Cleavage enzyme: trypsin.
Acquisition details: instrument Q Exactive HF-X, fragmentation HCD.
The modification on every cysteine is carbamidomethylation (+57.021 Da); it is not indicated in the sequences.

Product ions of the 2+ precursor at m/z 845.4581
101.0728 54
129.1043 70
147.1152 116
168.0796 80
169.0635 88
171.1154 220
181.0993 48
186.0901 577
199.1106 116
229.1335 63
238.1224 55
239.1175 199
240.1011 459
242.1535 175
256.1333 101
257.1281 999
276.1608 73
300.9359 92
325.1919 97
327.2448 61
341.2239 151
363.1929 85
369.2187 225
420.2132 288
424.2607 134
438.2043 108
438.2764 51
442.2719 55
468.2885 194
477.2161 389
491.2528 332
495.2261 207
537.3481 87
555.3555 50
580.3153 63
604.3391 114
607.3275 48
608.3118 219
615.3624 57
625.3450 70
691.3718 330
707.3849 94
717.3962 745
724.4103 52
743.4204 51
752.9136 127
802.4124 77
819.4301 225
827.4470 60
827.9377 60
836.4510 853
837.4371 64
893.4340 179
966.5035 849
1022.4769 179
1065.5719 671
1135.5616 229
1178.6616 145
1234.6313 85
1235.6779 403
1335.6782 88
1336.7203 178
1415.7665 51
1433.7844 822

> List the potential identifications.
{"QGAPTGLVFQSIAGSEK": "99%"}

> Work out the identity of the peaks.
147.12 y1, 276.16 y2, 363.19 y3, 420.21 y4, 491.25 y5, 604.34 y6, 691.37 y7, 819.43 y8, 966.50 y9, 1065.57 y10, 1178.66 y11, 1235.68 y12, 1336.72 y13, 1433.78 y14, 717.40 y14++, 752.91 y15++, 186.09 b2, 257.13 b3, 625.35 b7, 724.41 b8, 129.10 y1-H2O, 802.41 y8-NH3, 1415.77 y14-H2O, 168.08 b2-H2O, 169.06 b2-NH3, 239.12 b3-H2O, 240.10 b3-NH3, 438.20 b5-NH3, 495.23 b6-NH3, 607.33 b7-H2O, 608.31 b7-NH3, 707.38 b8-NH3, 101.07 a1, 229.13 a3, 836.45 prec-H2O++, 171.12 int. GL, 181.10 int. PT-H2O, 199.11 int. PT, 238.12 int. PTG-H2O, 242.15 int. IAG, 256.13 int. PTG, 369.22 int. PTGL, 468.29 int. PTGLV, 615.36 int. PTGLVF

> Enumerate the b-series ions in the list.
b2, b3, b7 and b8.